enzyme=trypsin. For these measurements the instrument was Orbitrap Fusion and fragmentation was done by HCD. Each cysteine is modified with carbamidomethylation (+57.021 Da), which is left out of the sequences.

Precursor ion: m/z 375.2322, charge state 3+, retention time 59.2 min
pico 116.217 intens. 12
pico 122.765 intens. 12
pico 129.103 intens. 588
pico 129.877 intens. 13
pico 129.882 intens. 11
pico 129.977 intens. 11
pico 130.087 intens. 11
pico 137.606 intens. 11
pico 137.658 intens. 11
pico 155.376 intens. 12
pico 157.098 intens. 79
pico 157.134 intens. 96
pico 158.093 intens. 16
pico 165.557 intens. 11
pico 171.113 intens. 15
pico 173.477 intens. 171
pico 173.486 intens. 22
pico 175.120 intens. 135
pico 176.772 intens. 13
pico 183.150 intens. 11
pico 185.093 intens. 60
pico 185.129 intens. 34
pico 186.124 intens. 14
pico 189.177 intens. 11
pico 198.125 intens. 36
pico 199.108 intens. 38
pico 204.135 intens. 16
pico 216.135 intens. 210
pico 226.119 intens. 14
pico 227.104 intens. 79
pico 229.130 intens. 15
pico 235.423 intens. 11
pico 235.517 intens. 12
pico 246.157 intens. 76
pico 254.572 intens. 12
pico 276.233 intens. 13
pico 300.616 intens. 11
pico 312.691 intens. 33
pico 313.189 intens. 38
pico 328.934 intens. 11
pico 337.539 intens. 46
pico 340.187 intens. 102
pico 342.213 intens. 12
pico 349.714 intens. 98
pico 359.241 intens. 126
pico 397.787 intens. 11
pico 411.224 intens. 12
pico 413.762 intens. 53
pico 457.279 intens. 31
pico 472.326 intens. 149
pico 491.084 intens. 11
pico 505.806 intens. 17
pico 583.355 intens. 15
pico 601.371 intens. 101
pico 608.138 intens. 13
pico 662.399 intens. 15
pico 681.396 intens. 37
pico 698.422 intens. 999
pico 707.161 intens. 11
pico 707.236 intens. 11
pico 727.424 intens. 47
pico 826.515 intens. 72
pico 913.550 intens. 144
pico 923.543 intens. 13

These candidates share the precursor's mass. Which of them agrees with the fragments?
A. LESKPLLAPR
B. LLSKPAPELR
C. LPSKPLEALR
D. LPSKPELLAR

Select D (LPSKPELLAR).

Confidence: 99%
Annotated peaks: PS-28 internal 157.098, LA-28 internal 157.134, y1-17 158.093, y1 175.120, a2 183.150, PS internal 185.093, LA internal 185.129, SK-18 internal 198.125, PE-28 internal 199.108, SK internal 216.135, PE internal 227.104, y2-17 229.130, y2 246.157, PSK internal 313.189, y9(3+) 337.539, PEL internal 340.187, y3-17 342.213, y6(2+) 349.714, y3 359.241, y7(2+) 413.762, y8(2+) 457.279, y4 472.326, y9(2+) 505.806, y5-18 583.355, y5 601.371, y6-17 681.396, y6 698.422, y7 826.515, y8 913.550